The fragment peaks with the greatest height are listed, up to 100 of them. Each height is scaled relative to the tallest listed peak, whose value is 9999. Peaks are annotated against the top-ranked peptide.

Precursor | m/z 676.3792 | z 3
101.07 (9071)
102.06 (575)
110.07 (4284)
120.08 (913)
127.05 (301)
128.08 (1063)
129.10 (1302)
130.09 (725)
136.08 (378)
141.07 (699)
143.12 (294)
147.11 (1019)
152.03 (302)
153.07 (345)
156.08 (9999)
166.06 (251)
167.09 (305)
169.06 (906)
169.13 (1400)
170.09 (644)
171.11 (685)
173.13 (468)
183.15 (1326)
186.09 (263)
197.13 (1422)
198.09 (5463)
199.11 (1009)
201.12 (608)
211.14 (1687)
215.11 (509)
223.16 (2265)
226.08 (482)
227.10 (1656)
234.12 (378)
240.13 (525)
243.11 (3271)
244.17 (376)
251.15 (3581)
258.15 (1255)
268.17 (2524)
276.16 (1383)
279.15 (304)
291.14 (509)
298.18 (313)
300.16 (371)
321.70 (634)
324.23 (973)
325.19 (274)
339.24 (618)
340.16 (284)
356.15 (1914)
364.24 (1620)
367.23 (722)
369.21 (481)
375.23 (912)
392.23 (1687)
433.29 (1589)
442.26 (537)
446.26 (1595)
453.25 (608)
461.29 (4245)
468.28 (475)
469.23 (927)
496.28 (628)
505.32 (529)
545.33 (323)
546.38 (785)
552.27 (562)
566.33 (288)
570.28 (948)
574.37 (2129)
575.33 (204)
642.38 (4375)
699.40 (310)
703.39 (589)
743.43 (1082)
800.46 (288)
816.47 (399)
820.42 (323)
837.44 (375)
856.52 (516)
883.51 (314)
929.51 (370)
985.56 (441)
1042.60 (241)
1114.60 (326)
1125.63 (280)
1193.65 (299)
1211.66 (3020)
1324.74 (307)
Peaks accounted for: y_1 +K (147.11) | y_2 +E (276.16) | y_3 +V (375.23) | y_4 +A (446.26) | y_5 +V (545.33) | y_6 +P (642.38) | y_6^2 (321.70) | y_7 +T (743.43) | y_8 +L (856.52) | y_9 +E (985.56) | y_10 +E (1114.60) | y_11 +P (1211.66) | y_12 +I (1324.74) | b_2 +(cam)-AN (243.11) | b_3 +P (340.16) | b_4 +I (453.25) | b_5 +L (566.33) | b_6 +H (703.39) | b_7 +I (816.47) | y_1-18 (129.10) | y_1-17 (130.09) | y_2-18 (258.15) | y_11-18 (1193.65) | b_2-17 (226.08) | a_1 (101.07) | a_2 (215.11) | internal PVA (268.17) | internal TPV (298.18) | internal AVE (300.16) | internal PIL (324.23) | internal NPI (325.19) | internal PEE (356.15) | internal ILH (364.24) | internal PVAV (367.23) | internal TPVA (369.21) | internal PILH (461.29) | internal IPEE (469.23) | internal PVAVE (496.28) | internal PEELT (570.28) | internal PILHI (574.37) | imm(E) (102.06) | imm(H) (110.07)
Putative peptide: (cam)-ANPILHIPEELTPVAVEK
Assignment confidence: 0.70

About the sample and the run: The sample originates from Equus caballus. Sample details: material: synovial fluid; extract: native (no depletion). The protease here was trypsin. Recorded on Q Exactive.